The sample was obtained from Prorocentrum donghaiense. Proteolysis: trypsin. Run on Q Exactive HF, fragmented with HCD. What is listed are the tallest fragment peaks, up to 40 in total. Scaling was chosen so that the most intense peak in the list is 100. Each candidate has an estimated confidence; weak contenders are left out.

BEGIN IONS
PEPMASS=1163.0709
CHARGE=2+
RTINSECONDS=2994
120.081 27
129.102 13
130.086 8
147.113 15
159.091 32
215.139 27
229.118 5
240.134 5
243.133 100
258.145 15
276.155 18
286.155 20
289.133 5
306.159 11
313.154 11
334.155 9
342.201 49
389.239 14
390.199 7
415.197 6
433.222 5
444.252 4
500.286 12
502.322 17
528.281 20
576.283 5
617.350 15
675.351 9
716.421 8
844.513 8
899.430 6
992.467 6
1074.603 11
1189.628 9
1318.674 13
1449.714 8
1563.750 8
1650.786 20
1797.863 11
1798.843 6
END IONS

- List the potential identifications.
  LEVWFSNMEDTEKVDLLEK (confidence 99%)

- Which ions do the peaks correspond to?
  b2 at 243.133; b3 at 342.201; imm W at 159.091; imm F at 120.081; a2 at 215.139; internal VW at 286.155; b4 at 528.281; y14 at 1650.786; y2 at 276.155; y4 at 502.322; y5 at 617.350; y2-H2O at 258.145; y1 at 147.113; y3 at 389.239; y1-H2O at 129.102; y11 at 1318.674; a4 at 500.286; internal WF-CO at 306.159; y15 at 1797.863; y9 at 1074.603; y10 at 1189.628; internal WF at 334.155; b5 at 675.351; y13 at 1563.750; y6 at 716.421; y7 at 844.513; y1-NH3 at 130.086; y12 at 1449.714; y15(2+) at 899.430; internal EVW at 415.197; y16(2+) at 992.467; internal VWF at 433.222; internal EV at 229.118

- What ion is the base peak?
  The peak at m/z 243.133 is b2: the first 2 residues (LE), charge 1+.

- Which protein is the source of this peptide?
  Uncharacterized protein (PCOR1329_LOCUS56424, A0ABN9VDT8, Prorocentrum cordatum), residues 188 to 206.